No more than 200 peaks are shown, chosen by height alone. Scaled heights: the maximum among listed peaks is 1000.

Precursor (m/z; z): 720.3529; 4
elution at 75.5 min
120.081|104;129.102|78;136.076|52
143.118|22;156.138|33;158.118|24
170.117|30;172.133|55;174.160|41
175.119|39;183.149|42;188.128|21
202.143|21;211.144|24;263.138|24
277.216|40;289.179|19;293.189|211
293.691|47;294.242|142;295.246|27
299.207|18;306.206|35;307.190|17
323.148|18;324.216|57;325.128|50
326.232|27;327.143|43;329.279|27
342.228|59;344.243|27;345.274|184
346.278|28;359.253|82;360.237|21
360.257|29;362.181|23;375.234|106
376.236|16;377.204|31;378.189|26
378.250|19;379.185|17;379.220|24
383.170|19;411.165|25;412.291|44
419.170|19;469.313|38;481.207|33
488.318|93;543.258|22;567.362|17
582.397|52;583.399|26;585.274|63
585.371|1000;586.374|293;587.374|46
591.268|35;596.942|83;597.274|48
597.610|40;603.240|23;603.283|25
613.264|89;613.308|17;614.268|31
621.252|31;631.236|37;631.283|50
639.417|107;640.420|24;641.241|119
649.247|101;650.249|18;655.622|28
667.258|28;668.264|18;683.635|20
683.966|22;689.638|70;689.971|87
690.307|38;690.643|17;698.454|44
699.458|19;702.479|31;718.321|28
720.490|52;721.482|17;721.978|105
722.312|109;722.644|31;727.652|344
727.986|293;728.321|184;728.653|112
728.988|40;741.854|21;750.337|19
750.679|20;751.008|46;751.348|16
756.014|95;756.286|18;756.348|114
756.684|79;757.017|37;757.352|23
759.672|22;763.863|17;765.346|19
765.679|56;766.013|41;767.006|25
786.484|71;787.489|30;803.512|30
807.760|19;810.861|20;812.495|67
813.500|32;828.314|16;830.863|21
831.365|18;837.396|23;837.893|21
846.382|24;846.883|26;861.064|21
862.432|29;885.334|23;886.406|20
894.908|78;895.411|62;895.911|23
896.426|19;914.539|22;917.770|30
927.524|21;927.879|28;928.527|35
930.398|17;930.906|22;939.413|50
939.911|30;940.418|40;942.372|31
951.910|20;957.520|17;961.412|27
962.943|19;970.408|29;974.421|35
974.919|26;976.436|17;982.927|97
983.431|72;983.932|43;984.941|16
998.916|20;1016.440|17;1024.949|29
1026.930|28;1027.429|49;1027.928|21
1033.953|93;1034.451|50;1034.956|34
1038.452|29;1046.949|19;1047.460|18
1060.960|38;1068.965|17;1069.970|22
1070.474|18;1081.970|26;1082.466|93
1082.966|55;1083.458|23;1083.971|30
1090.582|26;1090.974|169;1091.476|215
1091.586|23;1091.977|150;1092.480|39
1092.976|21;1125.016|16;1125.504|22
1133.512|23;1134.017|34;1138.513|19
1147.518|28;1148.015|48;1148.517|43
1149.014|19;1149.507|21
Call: KGILGIGFQSGEATEFDYDNLPISLR with a calcium ion in place of two protons (+37.947 Da); the site is not settled (prob. 0.90)
From protein: Secreted aspartic protease 5 (SAP5, P43094)
Marked peaks:
- immonium F, 120.081
- immonium Y, 136.076
- y(1)+, 175.119
- int LP-CO, 183.149
- int LP, 211.144
- y(5)++, 293.189
- y(5)++ 13C, 293.691
- b(3)+, 299.207
- y(3)+, 375.234
- y(3)+ 13C, 376.236
- b(4)+, 412.291
- b(5)+, 469.313
- y(4)+, 488.318
- y(5)-H2O+, 567.362
- b(6)+, 582.397
- b(6)+ 13C, 583.399
- y(5)+, 585.371
- y(5)+ 13C, 586.374
- y(5)+ 13C2, 587.374
- b(7)+, 639.417
- b(7)+ 13C, 640.420
- y(6)+, 698.454
- y(6)+ 13C, 699.458
- b(15)++, 763.863
- b(8)+, 786.484
- b(8)+ 13C, 787.489
- y(13)++, 810.861
- y(7)+, 812.495
- y(7)+ 13C, 813.500
- b(16)++, 837.396
- b(16)++ 13C, 837.893
- y(14)++, 846.382
- y(14)++ 13C, 846.883
- b(17)++, 894.908
- b(17)++ 13C, 895.411
- b(17)++ 13C2, 895.911
- b(9)+, 914.539
- y(8)+, 927.524
- y(16)-NH3++, 930.906
- y(16)++, 939.413
- y(16)++ 13C, 939.911
- y(16)++ 13C2, 940.418
- y(17)-NH3++, 974.421
- y(17)-NH3++ 13C, 974.919
- b(18)++, 976.436
- y(17)++, 982.927
- y(17)++ 13C, 983.431
- y(17)++ 13C2, 983.932
- b(19)-H2O++, 1024.949
- b(19)++, 1033.953
- b(19)++ 13C, 1034.451
- b(19)++ 13C2, 1034.956
- y(18)-NH3++, 1038.452
- y(18)++, 1046.949
- b(20)-H2O++, 1081.970
- b(20)-NH3++, 1082.466
- b(20)-NH3++ 13C, 1082.966
- b(20)-NH3++ 13C2, 1083.458
- y(9)+, 1090.582
- b(20)++, 1090.974
- b(20)++ 13C, 1091.476
- y(9)+ 13C, 1091.586
- b(20)++ 13C2, 1091.977
- b(20)++ 13C3, 1092.480
- b(21)-H2O++, 1138.513
- b(21)++, 1147.518
- b(21)++ 13C, 1148.015
- b(21)++ 13C2, 1148.517
- b(21)++ 13C3, 1149.014

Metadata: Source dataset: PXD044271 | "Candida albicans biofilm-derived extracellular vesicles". Source organism: Candida albicans. The digest was prepared with trypsin. The experiment used Q Exactive HF as its mass spectrometer.